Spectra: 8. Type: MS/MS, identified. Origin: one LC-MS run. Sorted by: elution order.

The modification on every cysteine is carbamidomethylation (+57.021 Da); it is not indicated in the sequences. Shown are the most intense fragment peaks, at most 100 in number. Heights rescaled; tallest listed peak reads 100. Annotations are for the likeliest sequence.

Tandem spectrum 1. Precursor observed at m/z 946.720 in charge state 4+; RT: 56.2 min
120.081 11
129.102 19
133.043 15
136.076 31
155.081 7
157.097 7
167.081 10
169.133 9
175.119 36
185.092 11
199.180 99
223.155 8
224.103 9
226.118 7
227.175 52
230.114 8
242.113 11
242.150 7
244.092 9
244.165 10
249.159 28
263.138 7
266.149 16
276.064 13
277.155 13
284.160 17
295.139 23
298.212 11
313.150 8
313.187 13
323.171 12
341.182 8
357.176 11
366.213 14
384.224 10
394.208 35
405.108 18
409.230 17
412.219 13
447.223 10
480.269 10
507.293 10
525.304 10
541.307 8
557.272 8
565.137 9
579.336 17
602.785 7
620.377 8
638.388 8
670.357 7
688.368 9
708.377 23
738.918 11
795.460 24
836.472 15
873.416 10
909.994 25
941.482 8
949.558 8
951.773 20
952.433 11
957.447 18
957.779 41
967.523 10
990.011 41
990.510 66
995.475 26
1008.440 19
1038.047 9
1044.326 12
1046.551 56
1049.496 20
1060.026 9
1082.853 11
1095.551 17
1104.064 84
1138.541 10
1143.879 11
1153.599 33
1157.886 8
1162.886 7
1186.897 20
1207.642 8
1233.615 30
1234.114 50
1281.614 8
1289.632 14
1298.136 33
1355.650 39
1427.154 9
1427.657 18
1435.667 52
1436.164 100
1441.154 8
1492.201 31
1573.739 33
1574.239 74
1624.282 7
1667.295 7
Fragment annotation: 175.12 (y1 +R), 409.23 (y3 +PH), 480.27 (y4 +A), 579.34 (y5 +V), 708.38 (y6 +E), 836.47 (y7 +K), 949.56 (y8 +I), 1207.64 (y10 +EE), 738.92 (y12++ +IR), 795.46 (y13++ +I), 909.99 (y15++ +ND), 990.01 (y16++ +C), 1046.55 (y17++ +L), 1104.06 (y18++ +D), 1153.60 (y19++ +V), 1233.62 (y20++ +C), 1298.14 (y21++ +E), 1355.65 (y22++ +D), 1435.67 (y23++ +C), 957.45 (y23+++), 1492.20 (y24++ +I), 1573.74 (y25++ +Y), 1049.50 (y25+++), 1143.88 (y28+++ +PSV), 1162.89 (y29+++ +G), 227.18 (b2 +LI), 298.21 (b3 +A), 638.39 (b7), 1038.05 (y17-NH3++), 1095.55 (y18-NH3++), 1289.63 (y21-NH3++), 1427.15 (y23-NH3++), 620.38 (b7-H2O), 199.18 (a2), 155.08 (internal-GP), 157.10 (internal-PS-CO), 167.08 (internal-PS-H2O), 185.09 (internal-PS), 224.10 (internal-GPS-H2O), 226.12 (internal-AGP), 242.11 (internal-GPS), 242.15 (internal-IAG), 249.16 (internal-YI-CO), 263.14 (internal-VY), 266.15 (internal-PSV-H2O), 276.06 (internal-CD), 277.16 (internal-YI), 284.16 (internal-PSV), 313.15 (internal-AGPS), 341.18 (internal-GPSV), 405.11 (internal-CDE), 447.22 (internal-PSVY), 565.14 (internal-CDEC), 133.04 (immonium C(cam)), 136.08 (immonium Y), 957.78 (y23+++ isotope), 990.51 (y16++ isotope), 1234.11 (y20++ isotope), 1427.66 (y23-NH3++ isotope), 1436.16 (y23++ isotope), 1574.24 (y25++ isotope)
Leading candidate: LIAGPSVYICDECVDLCNDIIREEIKEVAPHR (high, 99%)

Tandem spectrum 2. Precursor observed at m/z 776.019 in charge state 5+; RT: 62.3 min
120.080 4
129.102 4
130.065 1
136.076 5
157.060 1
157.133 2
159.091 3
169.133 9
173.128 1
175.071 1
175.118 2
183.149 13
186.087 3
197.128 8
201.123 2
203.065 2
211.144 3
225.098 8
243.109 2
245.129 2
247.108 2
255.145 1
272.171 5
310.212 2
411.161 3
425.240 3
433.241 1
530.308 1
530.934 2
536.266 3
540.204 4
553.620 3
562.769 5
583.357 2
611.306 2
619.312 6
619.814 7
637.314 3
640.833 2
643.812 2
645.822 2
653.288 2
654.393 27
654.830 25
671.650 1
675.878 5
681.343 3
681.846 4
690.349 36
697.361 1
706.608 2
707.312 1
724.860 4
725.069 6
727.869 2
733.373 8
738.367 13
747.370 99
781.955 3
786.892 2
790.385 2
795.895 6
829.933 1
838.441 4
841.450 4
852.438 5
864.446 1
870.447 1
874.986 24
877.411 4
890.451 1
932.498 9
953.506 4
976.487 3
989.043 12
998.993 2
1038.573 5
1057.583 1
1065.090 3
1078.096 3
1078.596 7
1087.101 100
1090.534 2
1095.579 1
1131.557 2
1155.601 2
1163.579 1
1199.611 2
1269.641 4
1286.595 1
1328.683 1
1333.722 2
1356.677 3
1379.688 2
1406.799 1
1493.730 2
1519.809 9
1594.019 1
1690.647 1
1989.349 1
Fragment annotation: 175.12 (y1 +R), 272.17 (y2 +P), 583.36 (y5 +PLT), 654.39 (y6 +A), 953.51 (y9 +PSD), 675.88 (y13++), 781.96 (y15++ +LV), 874.99 (y17++ +GE), 932.50 (y18++ +D), 989.04 (y19++ +L), 1038.57 (y20++ +V), 1087.10 (y21++ +P), 725.07 (y21+++), 225.10 (b2 +HS), 411.16 (b4 +AD), 540.20 (b5 +E), 653.29 (b6 +I), 562.77 (b10++), 619.31 (b11++ +L), 654.83 (b12++ +A), 1379.69 (b13 +A), 690.35 (b13++), 1493.73 (b14 +N), 747.37 (b14++), 795.90 (b15++ +P), 530.93 (b15+++), 852.44 (b16++ +I), 255.15 (y2-NH3), 838.44 (y8-H2O), 1333.72 (y13-NH3), 1078.10 (y21-H2O++), 1078.60 (y21-NH3++), 645.82 (b12-H2O++), 681.34 (b13-H2O++), 738.37 (b14-H2O++), 786.89 (b15-H2O++), 169.13 (internal-PV-CO), 173.13 (internal-TV-CO), 175.07 (internal-SD-CO), 183.15 (internal-PI-CO), 186.09 (internal-AN), 197.13 (internal-PV), 201.12 (internal-TV), 203.07 (internal-SD), 211.14 (internal-PI), 310.21 (internal-IPV), 425.24 (internal-PVLD), 611.31 (internal-PVLDGE), 619.81 (b11++ isotope), 681.85 (b13-H2O++ isotope)
Leading candidate: HSADEITVRDLAANPIPVLDGELVGALRPSDAPLTPR (high, 99%)

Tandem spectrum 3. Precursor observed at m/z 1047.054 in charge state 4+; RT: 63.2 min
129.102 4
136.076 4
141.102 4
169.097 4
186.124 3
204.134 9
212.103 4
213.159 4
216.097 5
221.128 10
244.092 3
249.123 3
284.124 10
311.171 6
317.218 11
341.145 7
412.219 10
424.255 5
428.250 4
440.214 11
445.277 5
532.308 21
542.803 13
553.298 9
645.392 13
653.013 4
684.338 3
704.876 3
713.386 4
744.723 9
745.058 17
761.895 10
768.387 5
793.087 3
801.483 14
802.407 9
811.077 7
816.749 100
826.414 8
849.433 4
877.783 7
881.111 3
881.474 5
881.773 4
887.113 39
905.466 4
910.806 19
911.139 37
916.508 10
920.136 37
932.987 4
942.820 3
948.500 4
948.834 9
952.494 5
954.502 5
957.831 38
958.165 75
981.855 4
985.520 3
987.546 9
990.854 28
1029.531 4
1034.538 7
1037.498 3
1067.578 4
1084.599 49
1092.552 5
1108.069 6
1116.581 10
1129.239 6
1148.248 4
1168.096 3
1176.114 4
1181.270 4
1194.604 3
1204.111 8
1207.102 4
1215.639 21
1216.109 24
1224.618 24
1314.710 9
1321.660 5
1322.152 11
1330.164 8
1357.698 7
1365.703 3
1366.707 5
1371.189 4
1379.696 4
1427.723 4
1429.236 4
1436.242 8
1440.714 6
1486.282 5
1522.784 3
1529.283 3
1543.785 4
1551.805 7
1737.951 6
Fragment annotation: 204.13 (y2 +GK), 317.22 (y3 +L), 445.28 (y4 +Q), 532.31 (y5 +S), 645.39 (y6 +I), 801.48 (y8 +GV), 916.51 (y9 +D), 987.55 (y10 +A), 1084.60 (y11 +P), 542.80 (y11++), 1215.64 (y12 +M), 1314.71 (y13 +V), 1737.95 (y17), 249.12 (b2 +TF), 1522.78 (b12), 761.90 (b12++), 826.41 (b13++ +E), 1116.58 (b18++), 744.72 (b18+++), 1224.62 (b20++ +TD), 816.75 (b20+++), 1330.16 (b22++ +PN), 887.11 (b22+++), 1379.70 (b23++ +V), 920.14 (b23+++), 1436.24 (b24++ +L), 957.83 (b24+++), 990.85 (b25+++ +V), 1034.54 (b26+++ +M), 129.10 (y1-H2O), 186.12 (y2-H2O), 428.25 (y4-NH3), 1067.58 (y11-NH3), 1108.07 (b18-NH3++), 1216.11 (b20-NH3++), 1321.66 (b22-NH3++), 1371.19 (b23-NH3++), 1427.72 (b24-NH3++), 221.13 (a2), 141.10 (internal-PA-CO), 169.10 (internal-PA), 212.10 (internal-PN), 213.16 (internal-VL), 216.10 (internal-SQ), 244.09 (internal-NE), 284.12 (internal-PAD), 311.17 (internal-PNV), 341.15 (internal-PADG), 424.26 (internal-PNVL), 440.21 (internal-PADGV), 553.30 (internal-PADGVI), 745.06 (b18+++ isotope), 958.17 (b24+++ isotope), 1322.15 (b22-NH3++ isotope)
Leading candidate: TFNEFFVRPLRDEVRPIDTDPNVLVMPADGVISQLGK (high, 99%)

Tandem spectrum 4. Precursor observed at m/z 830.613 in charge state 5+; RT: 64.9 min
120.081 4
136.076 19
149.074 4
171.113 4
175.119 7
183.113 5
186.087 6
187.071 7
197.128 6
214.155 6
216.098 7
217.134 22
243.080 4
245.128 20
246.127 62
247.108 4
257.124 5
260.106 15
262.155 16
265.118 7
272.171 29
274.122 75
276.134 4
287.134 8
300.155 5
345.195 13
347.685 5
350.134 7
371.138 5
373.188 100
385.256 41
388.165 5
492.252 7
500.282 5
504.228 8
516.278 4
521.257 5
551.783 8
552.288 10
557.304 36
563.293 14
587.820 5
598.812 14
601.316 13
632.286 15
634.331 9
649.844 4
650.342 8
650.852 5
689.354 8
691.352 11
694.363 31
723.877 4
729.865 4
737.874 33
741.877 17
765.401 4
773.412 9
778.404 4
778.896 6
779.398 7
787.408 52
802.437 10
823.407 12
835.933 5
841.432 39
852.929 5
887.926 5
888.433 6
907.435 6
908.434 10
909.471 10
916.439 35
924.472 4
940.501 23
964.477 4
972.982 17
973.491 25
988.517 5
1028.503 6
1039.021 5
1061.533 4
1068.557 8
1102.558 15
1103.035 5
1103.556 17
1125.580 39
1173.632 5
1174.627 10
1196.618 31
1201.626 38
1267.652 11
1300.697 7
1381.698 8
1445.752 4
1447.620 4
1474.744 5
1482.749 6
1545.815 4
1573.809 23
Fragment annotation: 175.12 (y1 +R), 272.17 (y2 +P), 385.26 (y3 +I), 500.28 (y4 +D), 557.30 (y5 +G), 694.36 (y6 +H), 347.69 (y6++), 841.43 (y7 +F), 940.50 (y8 +V), 1068.56 (y9 +Q), 1125.58 (y10 +G), 563.29 (y10++), 1196.62 (y11 +A), 598.81 (y11++), 1267.65 (y12 +A), 634.33 (y12++), 1381.70 (y13 +N), 691.35 (y13++), 1482.75 (y14 +T), 741.88 (y14++), 823.41 (y15++ +Y), 887.93 (y16++ +E), 916.44 (y17++ +G), 972.98 (y18++ +I), 274.12 (b2 +CL), 373.19 (b3 +V), 924.47 (b8), 1061.53 (b9 +H), 1174.63 (b10 +I), 1474.74 (b12 +WN), 737.87 (b12++), 492.25 (b12+++), 1573.81 (b13 +V), 835.93 (b14++ +P), 909.47 (b15++ +F), 973.49 (b16++ +Q), 1039.02 (b17++ +M), 907.44 (y17-H2O++), 1028.50 (y19-NH3++), 778.40 (b13-H2O++), 778.90 (b13-NH3++), 246.13 (a2), 345.20 (a3), 1545.82 (a13), 171.11 (internal-GL), 186.09 (internal-NA), 187.07 (internal-GE), 197.13 (internal-VP), 216.10 (internal-TN), 217.13 (internal-PF-CO), 245.13 (internal-PF), 247.11 (internal-YT-H2O), 257.12 (internal-NAA), 260.11 (internal-QM), 265.12 (internal-YT), 276.13 (internal-FQ), 287.13 (internal-TNA), 300.16 (internal-IGE), 350.13 (internal-GEY), 388.17 (internal-QMQ), 504.23 (internal-PFQM), 632.29 (internal-PFQMQ), 689.35 (internal-PFGLHH), 120.08 (immonium F), 136.08 (immonium Y), 779.40 (b13-NH3++ isotope), 888.43 (y16++ isotope)
Leading candidate: CLVPFGLHHIWNVPFQMQIGEYTNAAGQVFHGDIPR (high, 98%)

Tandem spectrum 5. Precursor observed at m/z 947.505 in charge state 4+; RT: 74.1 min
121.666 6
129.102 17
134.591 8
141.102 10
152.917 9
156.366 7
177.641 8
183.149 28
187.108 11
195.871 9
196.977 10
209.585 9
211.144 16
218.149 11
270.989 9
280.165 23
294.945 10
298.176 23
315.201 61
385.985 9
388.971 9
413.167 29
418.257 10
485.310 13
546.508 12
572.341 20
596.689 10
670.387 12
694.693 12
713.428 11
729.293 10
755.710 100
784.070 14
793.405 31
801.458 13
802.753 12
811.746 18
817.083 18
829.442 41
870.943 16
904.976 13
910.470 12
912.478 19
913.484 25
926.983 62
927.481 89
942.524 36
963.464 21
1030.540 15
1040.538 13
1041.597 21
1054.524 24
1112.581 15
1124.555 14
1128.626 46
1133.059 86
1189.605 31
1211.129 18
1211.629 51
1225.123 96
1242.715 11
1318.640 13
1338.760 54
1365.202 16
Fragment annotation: 218.15 (y2 +AK), 315.20 (y3 +P), 485.31 (y5 +GL), 572.34 (y6 +S), 829.44 (y8 +EQ), 942.52 (y9 +L), 1041.60 (y10 +V), 1128.63 (y11 +S), 1338.76 (y13 +PL), 912.48 (b8), 926.98 (b15++), 1133.06 (b19++), 755.71 (b19+++), 1189.61 (b20++ +L), 793.41 (b20+++), 1225.12 (b21++ +A), 817.08 (b21+++), 129.10 (y1-H2O), 298.18 (y3-NH3), 1124.56 (b19-NH3++), 1365.20 (b24-NH3++), 183.15 (internal-IP-CO), 187.11 (internal-SV), 211.14 (internal-IP), 413.17 (internal-PEAD), 927.48 (b15++ isotope)
Leading candidate: LIDIRDADEYLREHIPEADLAPLSVLEQSGLPAK (fairly high, 90%)

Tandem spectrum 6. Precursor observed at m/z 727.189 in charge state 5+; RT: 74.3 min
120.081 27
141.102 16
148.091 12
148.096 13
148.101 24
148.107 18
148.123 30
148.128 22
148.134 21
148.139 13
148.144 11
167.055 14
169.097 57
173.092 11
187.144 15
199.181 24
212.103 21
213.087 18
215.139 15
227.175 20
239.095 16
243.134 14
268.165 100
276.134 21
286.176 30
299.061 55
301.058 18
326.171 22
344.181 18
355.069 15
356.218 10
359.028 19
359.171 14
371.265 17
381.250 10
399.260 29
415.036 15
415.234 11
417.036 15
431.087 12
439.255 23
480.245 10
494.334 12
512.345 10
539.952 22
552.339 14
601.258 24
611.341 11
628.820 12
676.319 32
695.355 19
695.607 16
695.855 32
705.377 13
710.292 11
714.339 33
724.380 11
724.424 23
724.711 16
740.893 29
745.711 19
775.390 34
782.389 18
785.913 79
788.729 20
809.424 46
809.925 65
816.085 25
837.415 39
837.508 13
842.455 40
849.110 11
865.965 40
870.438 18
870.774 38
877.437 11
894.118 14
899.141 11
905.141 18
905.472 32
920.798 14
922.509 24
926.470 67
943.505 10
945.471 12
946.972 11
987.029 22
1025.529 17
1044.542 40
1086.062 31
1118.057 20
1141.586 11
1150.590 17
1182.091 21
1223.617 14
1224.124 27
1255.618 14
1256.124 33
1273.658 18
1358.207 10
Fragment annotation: 676.32 (y6), 775.39 (y7 +V), 1025.53 (y9 +HI), 705.38 (y12++ +LRD), 740.89 (y13++ +A), 809.42 (y14++ +H), 539.95 (y14+++), 865.97 (y15++ +L), 922.51 (y16++ +I), 987.03 (y17++ +E), 1044.54 (y18++ +D), 1118.06 (y19++ +M[Oxidation]), 745.71 (y19+++), 1182.09 (y20++ +Q), 1255.62 (y21++ +F), 837.42 (y21+++), 870.44 (y22+++ +V), 894.12 (y23+++ +A), 926.47 (y24+++ +P), 173.09 (b2 +AT), 286.18 (b3 +L), 399.26 (b4 +L), 512.35 (b5 +I), 1086.06 (y19-CH4SO++), 1223.62 (y21-CH4SO++), 268.17 (b3-H2O), 381.25 (b4-H2O), 494.33 (b5-H2O), 724.42 (b7-H2O), 837.51 (b8-H2O), 371.27 (a4), 326.17 (internal-IET-H2O), 344.18 (internal-IET), 356.22 (internal-LIE), 415.23 (internal-PAVF), 120.08 (immonium F), 809.93 (y14++ isotope), 870.77 (y22+++ isotope), 1224.12 (y21-CH4SO++ isotope), 1256.12 (y21++ isotope)
Leading candidate: ATLLIETLPAVFQM[Oxidation]DEILHALRDHIVGLNCGR (high, 99%)

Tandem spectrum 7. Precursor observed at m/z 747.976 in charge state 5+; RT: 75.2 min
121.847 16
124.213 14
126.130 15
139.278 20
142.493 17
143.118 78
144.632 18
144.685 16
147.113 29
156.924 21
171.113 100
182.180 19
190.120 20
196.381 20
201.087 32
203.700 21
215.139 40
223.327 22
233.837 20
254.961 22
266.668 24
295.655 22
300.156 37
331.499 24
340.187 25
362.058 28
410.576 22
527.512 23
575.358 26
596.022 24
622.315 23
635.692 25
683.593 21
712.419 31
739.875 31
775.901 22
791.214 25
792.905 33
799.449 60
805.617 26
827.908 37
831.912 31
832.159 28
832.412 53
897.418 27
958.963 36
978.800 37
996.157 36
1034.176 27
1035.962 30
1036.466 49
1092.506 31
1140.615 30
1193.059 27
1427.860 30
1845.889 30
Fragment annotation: 147.11 (y1 +K), 575.36 (y5), 712.42 (y6 +H), 799.45 (y7 +S), 1140.62 (y10 +NNL), 792.91 (y14++), 1845.89 (y16 +CT), 958.96 (y17++ +A), 171.11 (b2 +VA), 300.16 (b3 +E), 1092.51 (y19-NH3++), 143.12 (a2), 340.19 (internal-EIP)
Leading candidate: VAEIPELHAVSEFIHFACTSEDINNLSHALMLK (fairly high, 90%)

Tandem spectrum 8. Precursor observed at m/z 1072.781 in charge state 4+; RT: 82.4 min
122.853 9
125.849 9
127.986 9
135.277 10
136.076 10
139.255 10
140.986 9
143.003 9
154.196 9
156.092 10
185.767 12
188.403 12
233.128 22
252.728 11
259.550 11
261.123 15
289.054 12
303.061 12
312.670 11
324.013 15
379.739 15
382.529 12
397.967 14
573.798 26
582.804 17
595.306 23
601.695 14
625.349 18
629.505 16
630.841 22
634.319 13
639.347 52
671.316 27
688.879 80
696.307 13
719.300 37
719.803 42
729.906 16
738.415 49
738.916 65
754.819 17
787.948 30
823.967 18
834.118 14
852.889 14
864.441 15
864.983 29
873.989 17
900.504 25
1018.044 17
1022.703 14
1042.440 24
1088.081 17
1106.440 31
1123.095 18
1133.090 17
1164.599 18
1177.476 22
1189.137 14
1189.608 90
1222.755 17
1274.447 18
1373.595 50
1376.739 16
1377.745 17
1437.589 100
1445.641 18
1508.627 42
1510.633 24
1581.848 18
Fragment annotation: 671.32 (y5), 1106.44 (y9), 1177.48 (y10 +A), 1437.59 (y12 +PY), 719.30 (y12++), 1508.63 (y13 +A), 754.82 (y13++), 1164.60 (b11), 582.80 (b11++), 639.35 (b12++ +I), 688.88 (b13++ +V), 738.42 (b14++ +V), 787.95 (b15++ +V), 873.99 (b17++ +AT), 1042.44 (y9-CH4SO), 1373.60 (y12-CH4SO), 573.80 (b11-H2O++), 729.91 (b14-NH3++), 864.98 (b17-H2O++), 900.50 (b18-H2O++), 1123.10 (b23-H2O++), 233.13 (internal-PY-CO), 261.12 (internal-PY), 136.08 (immonium Y), 719.80 (y12++ isotope), 738.92 (b14++ isotope)
Leading candidate: KLEEHGALANTIVVVATASESAALQYLAPYAGCAM[Oxidation]GEYFR (fairly high, 90%)

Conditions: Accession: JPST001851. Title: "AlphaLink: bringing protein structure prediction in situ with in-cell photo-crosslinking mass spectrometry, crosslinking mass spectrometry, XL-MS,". Species: Escherichia coli. Experimental condition: run type: fraction series; strain: K12; material: cells; treatment: photo-leucine labelling and in-cell UV crosslinking; dose: 0.75 mM photo-leucine; time: 22 h growth; medium: M9 minimal medium with 0.2% glucose; extract: membrane fraction, crosslinked peptides enriched by SCX and SEC; fraction: SCX20_SEC6. Protein digestion was performed with trypsin. Instrument = Orbitrap Fusion Lumos.